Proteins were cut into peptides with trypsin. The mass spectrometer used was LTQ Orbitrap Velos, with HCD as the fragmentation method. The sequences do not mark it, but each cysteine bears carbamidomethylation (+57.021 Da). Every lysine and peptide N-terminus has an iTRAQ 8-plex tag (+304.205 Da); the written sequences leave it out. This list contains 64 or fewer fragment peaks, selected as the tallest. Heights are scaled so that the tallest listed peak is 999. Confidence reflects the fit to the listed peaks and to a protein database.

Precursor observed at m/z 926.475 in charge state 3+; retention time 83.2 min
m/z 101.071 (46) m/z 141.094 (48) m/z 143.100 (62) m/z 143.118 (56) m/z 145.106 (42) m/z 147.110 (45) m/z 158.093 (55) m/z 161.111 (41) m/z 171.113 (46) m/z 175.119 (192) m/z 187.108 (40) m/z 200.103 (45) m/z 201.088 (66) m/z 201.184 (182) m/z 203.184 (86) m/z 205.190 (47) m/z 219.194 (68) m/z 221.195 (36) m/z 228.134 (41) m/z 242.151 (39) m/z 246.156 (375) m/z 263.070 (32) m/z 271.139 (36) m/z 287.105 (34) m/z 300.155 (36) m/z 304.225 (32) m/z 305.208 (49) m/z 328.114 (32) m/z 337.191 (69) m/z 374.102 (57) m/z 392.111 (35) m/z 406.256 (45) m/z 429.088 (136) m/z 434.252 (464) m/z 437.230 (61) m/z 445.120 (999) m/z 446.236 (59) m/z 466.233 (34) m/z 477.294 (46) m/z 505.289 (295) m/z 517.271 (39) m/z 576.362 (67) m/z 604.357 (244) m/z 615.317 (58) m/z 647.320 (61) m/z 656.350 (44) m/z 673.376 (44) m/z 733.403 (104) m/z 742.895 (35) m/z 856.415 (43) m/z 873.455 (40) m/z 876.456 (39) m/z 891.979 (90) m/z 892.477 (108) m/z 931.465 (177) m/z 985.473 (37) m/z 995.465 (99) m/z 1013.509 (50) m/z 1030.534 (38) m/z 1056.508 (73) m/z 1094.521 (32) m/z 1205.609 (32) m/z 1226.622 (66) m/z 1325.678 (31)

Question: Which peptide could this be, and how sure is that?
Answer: EAVEM(ox)DVQAAAVAVAEAEARAEAR [almost certain, 99%]

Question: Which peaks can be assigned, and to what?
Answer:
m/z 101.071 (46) [imm Q] m/z 141.094 (48) [unassigned] m/z 143.100 (62) [unassigned] m/z 143.118 (56) [internal AV-CO] m/z 145.106 (42) [unassigned] m/z 147.110 (45) [unassigned] m/z 158.093 (55) [y1-NH3] m/z 161.111 (41) [unassigned] m/z 171.113 (46) [internal AV] m/z 175.119 (192) [y1] m/z 187.108 (40) [unassigned] m/z 200.103 (45) [internal QA] m/z 201.088 (66) [internal AE] m/z 201.184 (182) [unassigned] m/z 203.184 (86) [unassigned] m/z 205.190 (47) [unassigned] m/z 219.194 (68) [unassigned] m/z 221.195 (36) [unassigned] m/z 228.134 (41) [internal VQ] m/z 242.151 (39) [internal AAV] m/z 246.156 (375) [y2] m/z 263.070 (32) [internal M(ox)D] m/z 271.139 (36) [internal QAA] m/z 287.105 (34) [unassigned] m/z 300.155 (36) [internal AVE] m/z 304.225 (32) [unassigned] m/z 305.208 (49) [tag ion] m/z 328.114 (32) [unassigned] m/z 337.191 (69) [y6²⁺] m/z 374.102 (57) [internal EM(ox)D-H2O] m/z 392.111 (35) [internal EM(ox)D] m/z 406.256 (45) [a1] m/z 429.088 (136) [unassigned] m/z 434.252 (464) [b1] m/z 437.230 (61) [y8²⁺] m/z 445.120 (999) [unassigned] m/z 446.236 (59) [y4] m/z 466.233 (34) [unassigned] m/z 477.294 (46) [a2] m/z 505.289 (295) [b2] m/z 517.271 (39) [unassigned] m/z 576.362 (67) [a3] m/z 604.357 (244) [b3] m/z 615.317 (58) [unassigned] m/z 647.320 (61) [unassigned] m/z 656.350 (44) [y6-NH3] m/z 673.376 (44) [y6] m/z 733.403 (104) [b4] m/z 742.895 (35) [y15²⁺] m/z 856.415 (43) [unassigned] m/z 873.455 (40) [y8] m/z 876.456 (39) [unassigned] m/z 891.979 (90) [y18²⁺] m/z 892.477 (108) [y18²⁺+i] m/z 931.465 (177) [b6-CH4SO] m/z 985.473 (37) [y9-NH3] m/z 995.465 (99) [b6] m/z 1013.509 (50) [unassigned] m/z 1030.534 (38) [b7-CH4SO] m/z 1056.508 (73) [y10-NH3] m/z 1094.521 (32) [unassigned] m/z 1205.609 (32) [unassigned] m/z 1226.622 (66) [y12-NH3] m/z 1325.678 (31) [y13-NH3]

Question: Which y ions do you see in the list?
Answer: y1, y2, y4, y6, y8, y15 and y18.

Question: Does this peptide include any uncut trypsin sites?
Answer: The number of missed sites is 1: after R20.

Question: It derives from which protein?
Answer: Trophinin (AABR07037520.1, M0R5Z6, Rattus norvegicus), residues 624 to 647; it is shared, with other genes numbering 1.

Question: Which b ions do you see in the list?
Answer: b1, b2, b3, b4 and b6.